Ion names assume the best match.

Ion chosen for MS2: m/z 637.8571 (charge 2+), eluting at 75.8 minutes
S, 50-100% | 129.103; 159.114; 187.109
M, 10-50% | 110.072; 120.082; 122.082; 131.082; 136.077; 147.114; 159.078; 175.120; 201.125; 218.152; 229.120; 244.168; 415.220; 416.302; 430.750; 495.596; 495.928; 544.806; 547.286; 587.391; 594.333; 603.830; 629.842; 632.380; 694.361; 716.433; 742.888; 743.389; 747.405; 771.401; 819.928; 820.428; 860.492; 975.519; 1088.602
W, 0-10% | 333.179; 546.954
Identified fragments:
y1 147.114
y3 416.302
y5 632.380
y6 747.405
y7 860.492
y7++ 430.750
y8 975.519
y9 1088.602
y9++ 544.806
b2 187.109
b4 415.220
y1-H2O 129.103
a2 159.114
internal LD-CO 201.125
internal LD 229.120
Peptide call: SVLDIDTDLRK [very high]
Mods: none | Formula: C54H95N15O20 | Theoretical neutral mass: 1273.6878 Da | Matched intensity: 52% | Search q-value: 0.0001 | Protein: Paramyosin (IscW_ISCW015113, B7QNK8) | Observed mass: 1273.700 Da

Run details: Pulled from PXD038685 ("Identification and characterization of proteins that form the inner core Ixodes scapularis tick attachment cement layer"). Species in the dataset: Ixodes scapularis and Oryctolagus cuniculus. Recorded for this sample: extract: urea protein extract, trypsin digest. Digestion of the proteins employed trypsin. For these measurements the instrument was Q Exactive HF.